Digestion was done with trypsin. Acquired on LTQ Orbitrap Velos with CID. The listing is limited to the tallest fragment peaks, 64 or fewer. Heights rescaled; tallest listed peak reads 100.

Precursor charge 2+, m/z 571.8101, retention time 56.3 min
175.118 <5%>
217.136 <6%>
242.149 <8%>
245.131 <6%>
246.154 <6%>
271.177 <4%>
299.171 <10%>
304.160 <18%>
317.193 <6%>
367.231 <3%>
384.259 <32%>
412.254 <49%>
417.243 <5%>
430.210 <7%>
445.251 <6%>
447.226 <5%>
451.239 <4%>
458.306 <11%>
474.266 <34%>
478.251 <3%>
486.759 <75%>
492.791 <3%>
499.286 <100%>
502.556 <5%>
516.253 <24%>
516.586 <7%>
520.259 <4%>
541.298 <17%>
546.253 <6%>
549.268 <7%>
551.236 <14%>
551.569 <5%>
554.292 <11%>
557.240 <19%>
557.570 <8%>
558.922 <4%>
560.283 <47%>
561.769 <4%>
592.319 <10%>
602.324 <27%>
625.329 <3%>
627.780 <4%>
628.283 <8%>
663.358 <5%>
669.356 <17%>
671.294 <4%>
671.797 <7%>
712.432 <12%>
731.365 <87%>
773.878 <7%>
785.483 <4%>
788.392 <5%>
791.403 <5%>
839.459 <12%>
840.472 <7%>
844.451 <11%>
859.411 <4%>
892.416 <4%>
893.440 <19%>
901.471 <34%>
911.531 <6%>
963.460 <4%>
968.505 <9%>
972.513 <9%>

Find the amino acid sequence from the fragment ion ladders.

The precursor ion (m/z 571.8101, charge 2+) has a neutral mass of 1141.606 Da.

From a start of water plus a proton (19.018), the y ions read from the C-terminal end:
y1 175.118: +156.100 = R
y2 304.160: +129.042 = E
y3 417.243: +113.083 = L/I
y4 474.266: +57.023 = G
y5 602.324: +128.058 = Q
y6 731.365: +129.041 = E
y7 844.451: +113.086 = L/I
y8 901.471: +57.020 = G
y9 972.513: +71.042 = A
What remains between the final y ion and the whole peptide (MH+)? 170.10 = possibly A + V, or G + L/I (order not shown)

b ions, from the N-terminus, starting at a proton (1.007):
b(n) 242.149: +241.142 = possibly L/I + Q (order not shown)
b(n) 299.171: +57.022 = G
b(n) 412.254: +113.083 = L/I
b(n) 541.298: +129.044 = E
b(n) 669.356: +128.058 = Q
b(n) 839.459: +170.103 = possibly A + V, or G + L/I (order not shown)
b(n) 968.505: +129.046 = E
Step from the last b ion to MH+ less water: 156.10 = R

Putting the steps together: {170.10}AGLEQGLER. This is not a full sequence. L stands for leucine or isoleucine, which have the same mass.

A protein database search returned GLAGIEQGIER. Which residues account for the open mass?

GL accounts for the 170.10 gap (calc. 170.106).
The whole peptide comes to 1141.609 Da, against 1141.606 measured.

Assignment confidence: very strong, 99%
Assignments:
  175.118 y1
  242.149 b3
  271.177 a4
  299.171 b4
  304.160 y2
  384.259 a5
  412.254 b5
  417.243 y3
  451.239 y8^2+
  474.266 y4
  486.759 y9^2+
  541.298 b6
  602.324 y5
  669.356 b7
  731.365 y6
  839.459 b9
  844.451 y7
  901.471 y8
  968.505 b10
  972.513 y9